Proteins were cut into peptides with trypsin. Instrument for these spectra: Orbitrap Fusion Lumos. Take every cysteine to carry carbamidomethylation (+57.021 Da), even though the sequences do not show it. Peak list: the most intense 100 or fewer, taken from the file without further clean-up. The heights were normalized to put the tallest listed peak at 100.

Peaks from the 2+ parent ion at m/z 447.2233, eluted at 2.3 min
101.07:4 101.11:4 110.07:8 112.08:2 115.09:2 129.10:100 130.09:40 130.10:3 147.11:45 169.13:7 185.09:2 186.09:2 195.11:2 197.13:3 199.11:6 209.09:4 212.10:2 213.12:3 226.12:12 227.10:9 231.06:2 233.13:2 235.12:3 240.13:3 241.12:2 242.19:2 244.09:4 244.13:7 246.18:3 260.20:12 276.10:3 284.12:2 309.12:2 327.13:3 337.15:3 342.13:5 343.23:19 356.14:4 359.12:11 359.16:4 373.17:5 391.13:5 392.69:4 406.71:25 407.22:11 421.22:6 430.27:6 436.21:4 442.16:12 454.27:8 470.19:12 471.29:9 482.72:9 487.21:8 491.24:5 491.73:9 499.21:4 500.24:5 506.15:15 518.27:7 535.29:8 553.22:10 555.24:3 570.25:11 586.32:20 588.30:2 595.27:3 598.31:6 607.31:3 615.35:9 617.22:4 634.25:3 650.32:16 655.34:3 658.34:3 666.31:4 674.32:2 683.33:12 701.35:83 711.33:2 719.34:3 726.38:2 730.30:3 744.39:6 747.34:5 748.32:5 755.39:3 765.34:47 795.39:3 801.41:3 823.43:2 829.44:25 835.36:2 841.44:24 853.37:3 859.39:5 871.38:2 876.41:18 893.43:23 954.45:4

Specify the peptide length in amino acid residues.
7 residues.

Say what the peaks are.
147.11 y1 +K, 260.20 y2 +L, 535.29 y4 +QM[Oxidation], 650.32 y5 +D, 765.34 y6 +D, 244.13 b2 +KD, 359.16 b3 +D, 487.21 b4 +Q, 634.25 b5 +M[Oxidation], 747.34 b6 +L, 129.10 y1-H2O, 130.09 y1-NH3, 242.19 y2-H2O, 471.29 y4-CH4SO, 518.27 y4-NH3, 586.32 y5-CH4SO, 701.35 y6-CH4SO, 748.32 y6-NH3, 226.12 b2-H2O, 227.10 b2-NH3, 342.13 b3-NH3, 470.19 b4-NH3, 570.25 b5-CH4SO, 617.22 b5-NH3, 309.12 b5-NH3++, 730.30 b6-NH3, 101.11 a1, 719.34 a6, 893.43 p, 359.12 internal-DDQ, 391.13 internal-DQM[Oxidation], 506.15 internal-DDQM[Oxidation], 101.07 Imm-Q, 130.10 y1-H2O isotope

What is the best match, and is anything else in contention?
KDDQM[Oxidation]LK (0.99)
Probably co-isolated: KEDKPEGQSPVK (3+, m/z 447.90): 246.18 y2, 343.23 y3, 373.17 b3, 430.27 y4, 615.35 y6, 744.39 y7, 841.44 y8